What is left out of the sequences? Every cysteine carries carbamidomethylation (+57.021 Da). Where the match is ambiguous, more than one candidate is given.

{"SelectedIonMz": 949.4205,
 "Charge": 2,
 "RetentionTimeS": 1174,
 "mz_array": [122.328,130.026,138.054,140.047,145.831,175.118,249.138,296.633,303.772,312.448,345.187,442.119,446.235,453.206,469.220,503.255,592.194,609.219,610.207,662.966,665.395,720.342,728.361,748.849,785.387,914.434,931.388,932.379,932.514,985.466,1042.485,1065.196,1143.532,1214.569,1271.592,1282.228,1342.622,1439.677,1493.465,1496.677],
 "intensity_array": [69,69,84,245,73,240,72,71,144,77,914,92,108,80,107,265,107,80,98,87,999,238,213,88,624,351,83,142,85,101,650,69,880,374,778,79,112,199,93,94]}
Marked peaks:
- y12, 1143.532
- y14, 1271.592
- y11, 1042.485
- y13, 1214.569
- y1, 175.118
- y16^2, 720.342
- y16, 1439.677
- y15, 1342.622
- y10, 985.466
- b7-NH3, 610.207
- b5-NH3, 442.119
- y17^2, 748.849
- b7-H2O, 609.219
Rank 1: DGNDGPAGATGPEGPQGTSGR
Confidence in the match: very likely, 90%
Also possible: -
Modifications: none | Elemental formula: C74H116N26O33 | Matched intensity: 42% | Cleavages seen: 9 of 20 | From protein: Collagen alpha-1(I) chain-like isoform X1 (LOC116299574, A0A6P8IAA5) | Location: 909-929 | Measured neutral mass: 1896.826 Da | Order not shown by the fragments: D1-D4, P12-G20

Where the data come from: Sample origin: Actinia fragacea. Digestion of the proteins employed trypsin. The measurements were made on Q Exactive HF.